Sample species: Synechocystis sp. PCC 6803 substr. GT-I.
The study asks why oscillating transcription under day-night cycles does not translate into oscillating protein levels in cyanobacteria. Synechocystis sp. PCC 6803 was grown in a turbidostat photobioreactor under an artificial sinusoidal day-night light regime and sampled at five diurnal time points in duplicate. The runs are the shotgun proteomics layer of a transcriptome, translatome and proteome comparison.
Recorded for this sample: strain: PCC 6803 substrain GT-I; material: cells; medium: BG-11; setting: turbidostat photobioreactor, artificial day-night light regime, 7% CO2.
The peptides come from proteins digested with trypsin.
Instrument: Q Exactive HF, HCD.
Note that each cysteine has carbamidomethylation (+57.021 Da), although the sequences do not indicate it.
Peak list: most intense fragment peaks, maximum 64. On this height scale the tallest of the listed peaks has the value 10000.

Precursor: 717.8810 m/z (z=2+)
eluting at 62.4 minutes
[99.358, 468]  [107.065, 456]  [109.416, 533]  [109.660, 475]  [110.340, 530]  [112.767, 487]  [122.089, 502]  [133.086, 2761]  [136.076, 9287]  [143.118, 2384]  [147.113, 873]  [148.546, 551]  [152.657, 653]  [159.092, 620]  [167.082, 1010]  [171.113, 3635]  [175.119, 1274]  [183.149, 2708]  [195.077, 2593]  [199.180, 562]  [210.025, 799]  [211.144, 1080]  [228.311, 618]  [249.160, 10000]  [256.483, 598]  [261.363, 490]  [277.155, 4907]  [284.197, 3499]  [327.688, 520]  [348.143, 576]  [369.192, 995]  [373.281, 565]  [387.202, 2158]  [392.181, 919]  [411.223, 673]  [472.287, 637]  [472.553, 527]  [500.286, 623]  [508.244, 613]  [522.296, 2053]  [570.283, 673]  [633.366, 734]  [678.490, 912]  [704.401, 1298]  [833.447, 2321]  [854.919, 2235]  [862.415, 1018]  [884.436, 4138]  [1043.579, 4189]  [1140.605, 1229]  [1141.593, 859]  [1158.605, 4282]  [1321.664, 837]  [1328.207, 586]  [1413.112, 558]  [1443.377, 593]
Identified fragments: imm(Y) (136.076) | y1 (147.113) | int PL-CO (183.149) | int PL (211.144) | a2 (249.160) | b2 (277.155) | y3 (373.281) | b3 (392.181) | int PLEA (411.223) | y9^2+ (522.296) | y5 (633.366) | y6 (704.401) | y7 (833.447) | y9 (1043.579) | y10-H2O (1140.605) | y10-NH3 (1141.593) | y10 (1158.605) | y11 (1321.664)
Best hit: LYS(+27.99)PLEAMELLK (very likely)
Modifications: formylation on S3; Chemical formula: C66H107N13O20S; Calculated mass: 1433.7476 Da; Error: -0.1 ppm; Explained intensity: 53%; Bond coverage: 8 of 11; Organism: Synechocystis sp.; Stretches of unproven order: P4-L5, M8-E9